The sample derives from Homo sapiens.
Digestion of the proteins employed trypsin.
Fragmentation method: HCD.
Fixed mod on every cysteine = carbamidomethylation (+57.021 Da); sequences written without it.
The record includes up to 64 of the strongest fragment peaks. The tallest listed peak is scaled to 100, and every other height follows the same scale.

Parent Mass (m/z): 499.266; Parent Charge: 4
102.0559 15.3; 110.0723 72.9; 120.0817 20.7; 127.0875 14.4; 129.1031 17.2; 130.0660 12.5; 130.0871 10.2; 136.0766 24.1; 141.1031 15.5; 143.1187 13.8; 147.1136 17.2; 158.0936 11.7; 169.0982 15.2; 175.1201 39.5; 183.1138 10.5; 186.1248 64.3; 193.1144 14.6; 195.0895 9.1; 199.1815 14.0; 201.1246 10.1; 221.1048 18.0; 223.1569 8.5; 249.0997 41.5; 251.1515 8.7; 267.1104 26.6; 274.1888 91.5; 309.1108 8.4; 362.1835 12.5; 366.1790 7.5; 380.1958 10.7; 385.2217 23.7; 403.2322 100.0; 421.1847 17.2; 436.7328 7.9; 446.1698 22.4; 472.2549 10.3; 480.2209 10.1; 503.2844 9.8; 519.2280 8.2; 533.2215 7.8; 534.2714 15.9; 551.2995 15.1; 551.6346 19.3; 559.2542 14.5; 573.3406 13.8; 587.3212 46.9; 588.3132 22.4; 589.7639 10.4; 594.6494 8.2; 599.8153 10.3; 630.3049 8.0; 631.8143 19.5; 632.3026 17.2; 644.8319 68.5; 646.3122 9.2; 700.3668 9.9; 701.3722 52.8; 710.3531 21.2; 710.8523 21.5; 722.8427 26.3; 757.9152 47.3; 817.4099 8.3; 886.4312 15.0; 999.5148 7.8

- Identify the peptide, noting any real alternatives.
  NVEHIIDSLRN(deam)EGIEVR
Posterior probability: 99%

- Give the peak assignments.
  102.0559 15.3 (immonium E); 110.0723 72.9 (immonium H); 120.0817 20.7 (unassigned); 127.0875 14.4 (unassigned); 129.1031 17.2 (unassigned); 130.0660 12.5 (unassigned); 130.0871 10.2 (unassigned); 136.0766 24.1 (unassigned); 141.1031 15.5 (unassigned); 143.1187 13.8 (unassigned); 147.1136 17.2 (unassigned); 158.0936 11.7 (y1-NH3); 169.0982 15.2 (unassigned); 175.1201 39.5 (y1); 183.1138 10.5 (internal SL-H2O); 186.1248 64.3 (a2); 193.1144 14.6 (y3-H2O²⁺); 195.0895 9.1 (unassigned); 199.1815 14.0 (unassigned); 201.1246 10.1 (internal SL); 221.1048 18.0 (unassigned); 223.1569 8.5 (internal HI-CO); 249.0997 41.5 (internal EH-H2O); 251.1515 8.7 (internal HI); 267.1104 26.6 (internal EH); 274.1888 91.5 (y2); 309.1108 8.4 (unassigned); 362.1835 12.5 (internal EHI-H2O); 366.1790 7.5 (internal VEH); 380.1958 10.7 (internal EHI); 385.2217 23.7 (y3-H2O); 403.2322 100.0 (y3); 421.1847 17.2 (unassigned); 436.7328 7.9 (unassigned); 446.1698 22.4 (unassigned); 472.2549 10.3 (internal DSLR); 480.2209 10.1 (b4); 503.2844 9.8 (unassigned); 519.2280 8.2 (unassigned); 533.2215 7.8 (unassigned); 534.2714 15.9 (unassigned); 551.2995 15.1 (y14³⁺); 551.6346 19.3 (y14³⁺ M+1); 559.2542 14.5 (unassigned); 573.3406 13.8 (y5); 587.3212 46.9 (y10²⁺); 588.3132 22.4 (unassigned); 589.7639 10.4 (unassigned); 594.6494 8.2 (unassigned); 599.8153 10.3 (unassigned); 630.3049 8.0 (unassigned); 631.8143 19.5 (unassigned); 632.3026 17.2 (unassigned); 644.8319 68.5 (y11²⁺); 646.3122 9.2 (unassigned); 700.3668 9.9 (unassigned); 701.3722 52.8 (y12²⁺); 710.3531 21.2 (unassigned); 710.8523 21.5 (unassigned); 722.8427 26.3 (unassigned); 757.9152 47.3 (y13²⁺); 817.4099 8.3 (y7); 886.4312 15.0 (unassigned); 999.5148 7.8 (unassigned)

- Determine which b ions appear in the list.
  b4.